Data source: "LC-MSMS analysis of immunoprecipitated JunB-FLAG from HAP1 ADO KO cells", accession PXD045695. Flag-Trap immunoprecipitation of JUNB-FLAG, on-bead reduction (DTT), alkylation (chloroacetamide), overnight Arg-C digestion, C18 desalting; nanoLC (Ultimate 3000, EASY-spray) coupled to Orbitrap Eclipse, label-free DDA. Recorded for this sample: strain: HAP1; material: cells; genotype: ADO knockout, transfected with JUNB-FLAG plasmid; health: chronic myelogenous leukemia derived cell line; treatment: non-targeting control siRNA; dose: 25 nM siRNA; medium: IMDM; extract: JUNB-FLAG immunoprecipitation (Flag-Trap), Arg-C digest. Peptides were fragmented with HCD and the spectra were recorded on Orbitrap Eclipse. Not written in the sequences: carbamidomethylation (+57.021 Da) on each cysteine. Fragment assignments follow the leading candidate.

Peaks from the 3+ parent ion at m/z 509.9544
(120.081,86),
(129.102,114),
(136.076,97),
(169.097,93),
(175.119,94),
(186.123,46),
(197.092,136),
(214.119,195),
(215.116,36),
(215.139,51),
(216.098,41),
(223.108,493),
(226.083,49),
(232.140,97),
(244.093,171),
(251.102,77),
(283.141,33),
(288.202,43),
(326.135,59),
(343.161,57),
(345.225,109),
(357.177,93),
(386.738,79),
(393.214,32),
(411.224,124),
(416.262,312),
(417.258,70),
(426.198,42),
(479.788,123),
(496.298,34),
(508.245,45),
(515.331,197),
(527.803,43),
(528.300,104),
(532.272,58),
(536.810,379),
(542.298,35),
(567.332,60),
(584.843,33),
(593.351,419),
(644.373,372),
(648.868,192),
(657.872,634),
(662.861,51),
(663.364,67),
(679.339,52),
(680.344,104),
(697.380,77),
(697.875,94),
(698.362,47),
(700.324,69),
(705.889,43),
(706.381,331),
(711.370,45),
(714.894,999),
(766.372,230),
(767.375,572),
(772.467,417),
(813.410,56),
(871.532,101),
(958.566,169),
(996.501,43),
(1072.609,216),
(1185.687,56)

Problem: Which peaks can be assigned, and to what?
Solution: y1 +R = 175.119, y2 +G = 232.140, y3 +L = 345.225, y4 +A = 416.262, y5 +V = 515.331, y6 +E = 644.373, y7 +K = 772.467, y7 2+ = 386.738, y8 +V = 871.532, y9 +S = 958.566, y9 2+ = 479.788, y10 +N = 1072.609, y10 2+ = 536.810, y11 +L = 1185.687, y11 2+ = 593.351, y12 2+ +E = 657.872, y13 2+ +N = 714.894, b2 +VN = 214.119, b3 +E = 343.161, b12 2+ = 648.868, y2-NH3 = 215.116, y10-H2O 2+ = 527.803, y10-NH3 2+ = 528.300, y11-NH3 2+ = 584.843, y13-H2O 2+ = 705.889, y13-NH3 2+ = 706.381, b2-NH3 = 197.092, b3-NH3 = 326.135, b9-NH3 = 996.501, a2 = 186.123, int(NE-CO) = 216.098, int(NE-H2O) = 226.083, int(NE) = 244.093, int(NEL) = 357.177

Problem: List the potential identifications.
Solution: VNELNSVKEVALGR
Confidence in the match: 99%
Also possible: none found

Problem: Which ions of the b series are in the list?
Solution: b2, b3 and b12.

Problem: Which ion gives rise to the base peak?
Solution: That peak, m/z 714.894, is y13 2+: the last 13 residues (NELNSVKEVALGR), charge 2+.

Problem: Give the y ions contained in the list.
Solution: y1, y2, y3, y4, y5, y6, y7, y8, y9, y10, y11, y12 and y13.